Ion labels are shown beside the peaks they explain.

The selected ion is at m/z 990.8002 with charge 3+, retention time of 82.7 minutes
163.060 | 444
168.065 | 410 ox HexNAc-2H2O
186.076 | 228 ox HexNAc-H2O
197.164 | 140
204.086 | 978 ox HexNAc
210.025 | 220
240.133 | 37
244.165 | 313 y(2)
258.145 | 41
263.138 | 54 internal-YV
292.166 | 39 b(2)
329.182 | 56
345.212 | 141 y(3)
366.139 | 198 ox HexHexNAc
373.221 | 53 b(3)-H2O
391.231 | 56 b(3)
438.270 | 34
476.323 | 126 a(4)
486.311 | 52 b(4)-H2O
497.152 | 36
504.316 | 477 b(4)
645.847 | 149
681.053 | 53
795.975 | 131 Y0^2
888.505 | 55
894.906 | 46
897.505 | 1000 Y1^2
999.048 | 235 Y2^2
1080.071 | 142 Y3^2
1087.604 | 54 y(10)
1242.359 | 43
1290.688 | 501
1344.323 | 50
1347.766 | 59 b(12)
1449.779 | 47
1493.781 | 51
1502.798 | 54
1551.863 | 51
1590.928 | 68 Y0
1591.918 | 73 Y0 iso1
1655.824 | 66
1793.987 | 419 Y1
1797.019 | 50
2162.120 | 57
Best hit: KYVLPAFN[Glycan:HexNAc2Hex6]VTLTPK at M+1, 90%
Modifications: an N-glycan of composition HexNAc2Hex6 on N8; Elemental formula: C129H209N19O59; Monoisotopic mass: 2968.3938 Da; Matched intensity: 70%; Source protein: Venom factor isoform X1 (LOC106592053, A0ABM3DZ83); Protein positions: 270-283; Taxon: Salmo salar

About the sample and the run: The biological source of the sample is Salmo salar. Sample conditions: material: blood plasma. Digestion: trypsin. Instrument used: Q Exactive.